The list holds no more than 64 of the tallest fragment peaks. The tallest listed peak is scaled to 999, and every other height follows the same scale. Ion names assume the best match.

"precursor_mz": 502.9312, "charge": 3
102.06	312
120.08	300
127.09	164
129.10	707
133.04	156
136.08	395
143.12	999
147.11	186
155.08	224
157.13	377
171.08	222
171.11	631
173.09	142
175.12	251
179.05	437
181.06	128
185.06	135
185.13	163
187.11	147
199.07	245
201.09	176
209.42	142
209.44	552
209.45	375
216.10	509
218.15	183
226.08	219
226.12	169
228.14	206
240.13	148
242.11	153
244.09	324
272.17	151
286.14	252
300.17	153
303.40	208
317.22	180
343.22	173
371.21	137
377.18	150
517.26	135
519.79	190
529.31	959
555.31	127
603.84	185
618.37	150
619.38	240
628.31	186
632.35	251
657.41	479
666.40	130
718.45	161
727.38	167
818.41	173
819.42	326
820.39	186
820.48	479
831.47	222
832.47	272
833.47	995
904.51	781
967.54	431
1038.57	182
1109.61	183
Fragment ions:
- 175.12: y_1 +R
- 272.17: y_2 +P
- 529.31: y_5 +GTV
- 657.41: y_6 +K
- 820.48: y_7 +Y
- 967.54: y_8 +F
- 1038.57: y_9 +A
- 519.79: y_9^2+
- 1109.61: y_10 +A
- 555.31: y_10^2+
- 603.84: y_11^2+ +P
- 632.35: y_12^2+ +G
- 244.09: b_2 +NE
- 228.14: y_4-NH3^2+
- 226.08: b_2-H2O
- 216.10: a_2
- 226.12: int(GPA)
- 240.13: int(PAA)
- 102.06: E immonium
- 120.08: F immonium
- 136.08: Y immonium
Best match: NEGPAAFYKGTVPR [0.99]
Elemental formula: C68H103N19O20
Calculated mass: 1505.7627 Da
Error: +6.0 ppm
Share of listed intensity explained: 35%
Backbone bonds with an ion: 10 of 13
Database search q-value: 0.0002
Taxon: Drosophila melanogaster
Order not fixed by the main ion series: N1-E2, G10-V12

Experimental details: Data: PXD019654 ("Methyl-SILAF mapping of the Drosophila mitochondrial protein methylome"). This one is from Drosophila melanogaster. Digested with trypsin. Peptide fragmentation: HCD.